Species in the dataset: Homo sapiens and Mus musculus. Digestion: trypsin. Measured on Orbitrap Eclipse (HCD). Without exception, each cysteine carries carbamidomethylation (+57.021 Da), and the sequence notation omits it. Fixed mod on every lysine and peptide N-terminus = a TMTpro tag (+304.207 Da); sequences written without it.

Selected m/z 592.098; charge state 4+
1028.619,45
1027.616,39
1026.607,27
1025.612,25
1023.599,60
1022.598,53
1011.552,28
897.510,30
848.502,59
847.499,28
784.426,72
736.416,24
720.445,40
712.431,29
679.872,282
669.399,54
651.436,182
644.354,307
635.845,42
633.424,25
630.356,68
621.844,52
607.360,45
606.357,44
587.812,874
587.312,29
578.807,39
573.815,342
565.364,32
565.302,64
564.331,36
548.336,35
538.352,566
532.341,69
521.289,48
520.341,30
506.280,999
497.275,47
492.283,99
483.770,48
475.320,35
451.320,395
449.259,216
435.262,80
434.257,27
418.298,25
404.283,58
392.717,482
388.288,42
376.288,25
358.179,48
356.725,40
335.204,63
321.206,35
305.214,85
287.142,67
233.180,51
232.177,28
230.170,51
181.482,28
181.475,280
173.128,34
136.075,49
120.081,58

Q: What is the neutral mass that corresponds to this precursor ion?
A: 2364.363 Da, calculated as (m/z − 1.00728) × 4.

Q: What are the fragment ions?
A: y1 (451.320), y2 (538.352), y3 (651.436), b1 (404.283), b2 (475.320), b3 (532.341), b4 (669.399), b4^2 (335.204), b5 (784.426), b5^2 (392.717), b6 (897.510), b6^2 (449.259), b7 (1011.552), b7^2 (506.280), b8^2 (587.812), b9^2 (644.354), b10^2 (679.872), b11^2 (736.416), y2-H2O (520.341), y3-H2O (633.424), b7-H2O^2 (497.275), b8-H2O^2 (578.807), b9-NH3^2 (635.845), a1 (376.288), immonium Y (136.075), tag ion (305.214)

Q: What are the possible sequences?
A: VAGHDINYLALSGVLSK
Confidence in the match: 99%
Close rivals: nothing close

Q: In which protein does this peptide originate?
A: Alpha-methylacyl-CoA racemase (Amacr, O09174, Mus musculus), residues 118 to 134.

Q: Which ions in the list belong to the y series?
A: y1, y2 and y3.

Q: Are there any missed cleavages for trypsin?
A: None.

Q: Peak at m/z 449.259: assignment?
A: The annotation at m/z 449.259 is b6^2, which stands for the first 6 residues (VAGHDI), charge 2+.